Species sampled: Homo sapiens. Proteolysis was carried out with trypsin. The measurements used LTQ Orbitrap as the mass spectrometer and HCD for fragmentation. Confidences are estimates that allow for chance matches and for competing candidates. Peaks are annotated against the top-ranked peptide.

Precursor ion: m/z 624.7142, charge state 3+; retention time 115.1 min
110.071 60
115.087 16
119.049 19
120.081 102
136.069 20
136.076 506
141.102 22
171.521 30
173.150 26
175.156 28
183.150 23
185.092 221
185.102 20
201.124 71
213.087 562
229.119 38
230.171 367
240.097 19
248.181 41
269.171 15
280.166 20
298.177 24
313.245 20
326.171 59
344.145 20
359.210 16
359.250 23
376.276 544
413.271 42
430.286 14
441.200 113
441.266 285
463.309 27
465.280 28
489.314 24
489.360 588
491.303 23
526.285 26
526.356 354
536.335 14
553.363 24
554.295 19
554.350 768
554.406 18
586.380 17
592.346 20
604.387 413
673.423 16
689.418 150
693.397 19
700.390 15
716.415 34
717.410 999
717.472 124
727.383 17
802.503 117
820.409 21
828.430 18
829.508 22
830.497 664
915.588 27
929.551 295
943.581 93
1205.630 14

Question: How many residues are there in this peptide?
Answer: The peptide has 12 residues.

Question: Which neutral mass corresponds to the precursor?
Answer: The neutral mass is 1871.121 Da, from (m/z − 1.00728) × 3.

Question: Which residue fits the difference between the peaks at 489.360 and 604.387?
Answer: Here the gap is 115.027, a match for aspartate (D) with its residue mass of 115.027.

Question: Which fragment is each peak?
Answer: 376.276 = y1 +K[+229.1629], 489.360 = y2 +L, 604.387 = y3 +D, 717.472 = y4 +I, 929.551 = y6 +PD, 465.280 = y6(2+), 441.266 = b2 +[+229.1629]-PN, 554.350 = b3 +I, 717.410 = b4 +Y, 830.497 = b5 +L, 943.581 = b6 +I, 359.250 = y1-17, 586.380 = y3-18, 536.335 = b3-18, 700.390 = b4-17, 413.271 = a2, 526.356 = a3, 689.418 = a4, 802.503 = a5, 915.588 = a6, 185.092 = internal PD-28, 201.124 = internal DI-28, 213.087 = internal PD, 229.119 = internal DI, 326.171 = internal IPD, 344.145 = internal DID, 441.200 = internal PDID, 136.076 = immonium Y, 230.171 = intact tag

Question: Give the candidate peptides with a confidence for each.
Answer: [+229.1629]-PNIYLIPDIDLK[+229.1629] (99%)

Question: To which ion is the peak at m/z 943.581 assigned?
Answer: m/z: 943.581 | Ion: b6 | Description: the first 6 residues (PNIYLI), charge 1+

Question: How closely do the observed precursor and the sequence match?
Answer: The m/z calculates to 624.7131, so the error is +1.8 ppm.

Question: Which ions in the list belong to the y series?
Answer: y1, y2, y3, y4 and y6.